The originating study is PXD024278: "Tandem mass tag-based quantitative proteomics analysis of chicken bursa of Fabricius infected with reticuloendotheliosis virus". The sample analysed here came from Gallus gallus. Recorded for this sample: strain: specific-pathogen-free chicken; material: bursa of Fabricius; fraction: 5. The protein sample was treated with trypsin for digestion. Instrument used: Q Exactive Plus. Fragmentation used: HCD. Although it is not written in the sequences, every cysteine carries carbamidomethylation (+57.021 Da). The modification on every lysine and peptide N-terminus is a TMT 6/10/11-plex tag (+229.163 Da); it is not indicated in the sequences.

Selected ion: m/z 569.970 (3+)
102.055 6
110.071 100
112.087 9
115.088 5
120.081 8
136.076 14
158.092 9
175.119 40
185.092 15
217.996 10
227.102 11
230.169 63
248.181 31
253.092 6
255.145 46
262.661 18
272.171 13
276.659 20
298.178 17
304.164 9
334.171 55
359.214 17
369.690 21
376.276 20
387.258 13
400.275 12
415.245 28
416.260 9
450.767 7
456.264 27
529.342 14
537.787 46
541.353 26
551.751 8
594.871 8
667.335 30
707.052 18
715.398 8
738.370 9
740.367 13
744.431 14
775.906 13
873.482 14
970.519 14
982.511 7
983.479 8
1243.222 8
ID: GGAHDAPENTLAAVR (firm)
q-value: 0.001 | Protein match: Glycerophosphodiester phosphodiesterase 1 (GDE1, A0A1D5PNJ4) | Order not fixed by the main ion series: G1-A3, N9-T10, A12-V14
Peak identities:
102.055 6 imm(E)
110.071 100 imm(H)
112.087 9 imm(R-NH3)
115.088 5 n/a
120.081 8 n/a
136.076 14 n/a
158.092 9 y1-NH3+
175.119 40 y1+
185.092 15 n/a
217.996 10 n/a
227.102 11 int(PE)
230.169 63 cleaved tag
248.181 31 n/a
253.092 6 int(HD)
255.145 46 n/a
262.661 18 n/a
272.171 13 n/a
276.659 20 b4++
298.178 17 n/a
304.164 9 n/a
334.171 55 b5++
359.214 17 n/a
369.690 21 b6++
376.276 20 n/a
387.258 13 a3+
400.275 12 n/a
415.245 28 b3+
416.260 9 y4+
450.767 7 n/a
456.264 27 n/a
529.342 14 y5+
537.787 46 n/a
541.353 26 n/a
551.751 8 n/a
594.871 8 n/a
667.335 30 b5+
707.052 18 n/a
715.398 8 n/a
738.370 9 b6+
740.367 13 n/a
744.431 14 y7+
775.906 13 n/a
873.482 14 y8+
970.519 14 y9+
982.511 7 n/a
983.479 8 n/a
1243.222 8 n/a